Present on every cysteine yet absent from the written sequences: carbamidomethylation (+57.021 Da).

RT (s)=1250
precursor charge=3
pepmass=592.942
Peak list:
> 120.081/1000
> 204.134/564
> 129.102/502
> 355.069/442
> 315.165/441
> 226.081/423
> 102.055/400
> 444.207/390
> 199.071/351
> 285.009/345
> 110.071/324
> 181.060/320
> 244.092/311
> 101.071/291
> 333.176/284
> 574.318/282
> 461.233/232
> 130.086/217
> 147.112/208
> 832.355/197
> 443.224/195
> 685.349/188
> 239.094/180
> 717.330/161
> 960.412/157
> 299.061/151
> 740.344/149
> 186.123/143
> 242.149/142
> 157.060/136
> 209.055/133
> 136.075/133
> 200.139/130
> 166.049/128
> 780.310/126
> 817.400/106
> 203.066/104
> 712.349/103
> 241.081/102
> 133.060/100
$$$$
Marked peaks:
147.112: y1 +K
204.134: y2 +G
333.176: y3 +E
461.233: y4 +Q
574.318: y5 +L
817.400: y7 +DQ
244.092: b2 +EN
960.412: b8
129.102: y1-H2O
130.086: y1-NH3
186.123: y2-H2O
315.165: y3-H2O
443.224: y4-H2O
444.207: y4-NH3
685.349: y6-NH3
226.081: b2-H2O
740.344: b6-H2O
102.055: a1
203.066: internal-SD
242.149: internal-QL
717.330: internal-PRNFSD
101.071: imm(Q)
120.081: imm(F)
Suggested sequence: ENPRNFSDDQLQEGK (confidence 99%)
Calculated mass: 1775.8075 Da | Protein match: Transgelin (TAGLN2, F6QXN5) | Position in protein: 177-191 | Protein's organism: Equus caballus | Order not shown by the fragments: E1-N2, P3-D8, D9-Q10

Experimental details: The sample was sourced from Equus caballus. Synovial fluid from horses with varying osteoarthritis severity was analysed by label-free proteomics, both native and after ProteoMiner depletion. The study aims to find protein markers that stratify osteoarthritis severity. Recorded for this sample: material: synovial fluid; extract: ProteoMiner depleted. The digesting enzyme was trypsin. Acquisition instrument: Q Exactive.